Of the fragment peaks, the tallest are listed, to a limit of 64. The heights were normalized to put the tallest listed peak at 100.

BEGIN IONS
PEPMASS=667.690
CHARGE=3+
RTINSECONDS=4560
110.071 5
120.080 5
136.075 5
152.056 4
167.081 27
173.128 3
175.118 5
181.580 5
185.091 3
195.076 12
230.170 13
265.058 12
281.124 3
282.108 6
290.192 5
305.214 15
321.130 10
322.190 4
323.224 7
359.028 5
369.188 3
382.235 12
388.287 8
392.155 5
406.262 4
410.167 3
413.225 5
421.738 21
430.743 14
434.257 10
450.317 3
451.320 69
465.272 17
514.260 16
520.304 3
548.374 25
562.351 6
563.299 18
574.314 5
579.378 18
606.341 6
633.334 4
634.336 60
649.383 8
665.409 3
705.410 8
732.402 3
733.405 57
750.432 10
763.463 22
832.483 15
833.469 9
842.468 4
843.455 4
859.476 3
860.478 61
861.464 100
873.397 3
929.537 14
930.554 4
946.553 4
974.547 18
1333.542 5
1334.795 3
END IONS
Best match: [TMTpro]-EEAVQIPS[Phospho]PSQK[TMTpro]
Estimated confidence: 99%
Mods: a TMTpro tag on the N-terminus, phosphorylation on S8 and a TMTpro tag on K12
Monoisotopic mass: 2000.0477 Da
Bonds covered: 9 of 11
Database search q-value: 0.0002
Neutral mass: 2000.048 Da
Assignments: 861.464 b5; 451.320 y1; 634.336 b3; 733.405 b4; 167.081 internal PS-H2O; 763.463 y4; 974.547 b6; 579.378 y2; 563.299 b2; 465.272 y6-H3PO4 2+; 514.260 y6 2+; 832.483 y5-H3PO4; 305.214 intact tag; 929.537 y6-H3PO4; 382.235 y4 2+; 265.058 internal PS[Phospho]; 434.257 b1; 833.469 a5; 649.383 y3-NH3; 705.410 a4; 606.341 a3; 562.351 y2-NH3; 290.192 y2 2+; 843.455 b5-H2O; 406.262 a1; 946.553 a6; 185.091 internal PS

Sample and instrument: This one is from Mus musculus. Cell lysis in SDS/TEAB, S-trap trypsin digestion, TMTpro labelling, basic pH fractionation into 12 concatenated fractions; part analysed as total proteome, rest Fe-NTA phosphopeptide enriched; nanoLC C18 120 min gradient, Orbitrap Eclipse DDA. Sample details: material: chondrocytes; extract: phosphopeptide enriched (Fe-NTA); fraction: 03. The enzyme used for digestion was trypsin.